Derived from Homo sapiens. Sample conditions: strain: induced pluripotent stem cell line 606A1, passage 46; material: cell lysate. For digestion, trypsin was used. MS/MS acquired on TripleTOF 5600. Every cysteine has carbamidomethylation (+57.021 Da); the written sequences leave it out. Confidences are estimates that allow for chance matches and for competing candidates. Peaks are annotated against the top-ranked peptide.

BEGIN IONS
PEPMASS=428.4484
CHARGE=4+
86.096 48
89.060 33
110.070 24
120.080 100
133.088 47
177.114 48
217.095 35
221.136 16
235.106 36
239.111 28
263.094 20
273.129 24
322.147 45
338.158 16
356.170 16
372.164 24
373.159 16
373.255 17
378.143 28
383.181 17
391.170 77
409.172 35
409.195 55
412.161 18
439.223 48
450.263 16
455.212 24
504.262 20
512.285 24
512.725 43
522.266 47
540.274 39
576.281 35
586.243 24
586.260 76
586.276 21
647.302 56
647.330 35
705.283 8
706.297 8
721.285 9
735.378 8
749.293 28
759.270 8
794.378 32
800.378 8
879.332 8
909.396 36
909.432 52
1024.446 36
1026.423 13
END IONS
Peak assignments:
y3 439.223
y4 576.281
y5 647.302
y6 794.378
y7 909.396
y7^2+ 455.212
y8 1024.446
y8^2+ 512.725
y9^2+ 586.260
y9^3+ 391.170
b2 239.111
b5 540.274
b3-H2O 322.147
b5-H2O 522.266
a5 512.285
int FAH 356.170
int AHY 372.164
imm L/I 86.096
imm H 110.070
imm F 120.080
Likeliest peptide: HTTSIFDDFAHYEK
Certainty: confident
Mods: none
Error: -2.4 ppm